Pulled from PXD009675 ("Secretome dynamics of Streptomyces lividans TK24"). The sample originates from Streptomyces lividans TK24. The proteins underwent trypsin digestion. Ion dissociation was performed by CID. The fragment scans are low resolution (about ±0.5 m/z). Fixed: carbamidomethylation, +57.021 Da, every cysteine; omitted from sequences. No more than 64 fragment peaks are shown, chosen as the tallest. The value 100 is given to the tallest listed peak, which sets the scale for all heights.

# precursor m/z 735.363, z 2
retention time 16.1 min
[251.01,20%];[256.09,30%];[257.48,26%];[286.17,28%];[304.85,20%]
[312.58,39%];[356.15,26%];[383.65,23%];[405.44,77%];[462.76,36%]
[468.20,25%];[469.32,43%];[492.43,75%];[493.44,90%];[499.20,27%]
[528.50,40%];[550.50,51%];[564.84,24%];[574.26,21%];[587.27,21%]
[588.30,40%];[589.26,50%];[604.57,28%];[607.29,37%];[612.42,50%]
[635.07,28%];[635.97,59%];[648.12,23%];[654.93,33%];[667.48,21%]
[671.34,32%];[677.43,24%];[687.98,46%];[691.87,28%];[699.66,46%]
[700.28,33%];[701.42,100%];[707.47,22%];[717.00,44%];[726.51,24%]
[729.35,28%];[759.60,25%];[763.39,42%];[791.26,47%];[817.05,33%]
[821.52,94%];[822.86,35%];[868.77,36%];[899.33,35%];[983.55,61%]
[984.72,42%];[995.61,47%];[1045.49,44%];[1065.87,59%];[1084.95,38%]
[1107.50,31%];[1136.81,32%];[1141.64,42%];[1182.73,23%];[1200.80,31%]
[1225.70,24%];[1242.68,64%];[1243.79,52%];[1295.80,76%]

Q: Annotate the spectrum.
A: 763.39: y6, 983.55: y8, 492.43: y8++, 1141.64: y10, 1242.68: y11, 671.34: y12++, 707.47: b7, 1295.80: b12, 1225.70: y11-NH3, 726.51: p-H2O++, 984.72: y8 isotope, 1243.79: y11 isotope

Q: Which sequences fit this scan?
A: KVTGTYGSLNCNR (confidence 0.99)

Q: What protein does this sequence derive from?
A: Secreted protein (SLIV_36430, A0ABN4ELR6), residues 161 to 173.

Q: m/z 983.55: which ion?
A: Peak m/z 983.55 -> y8: the last 8 residues (YGSLNCNR), charge 1+.

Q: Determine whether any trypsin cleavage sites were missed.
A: 1 in total, after K1.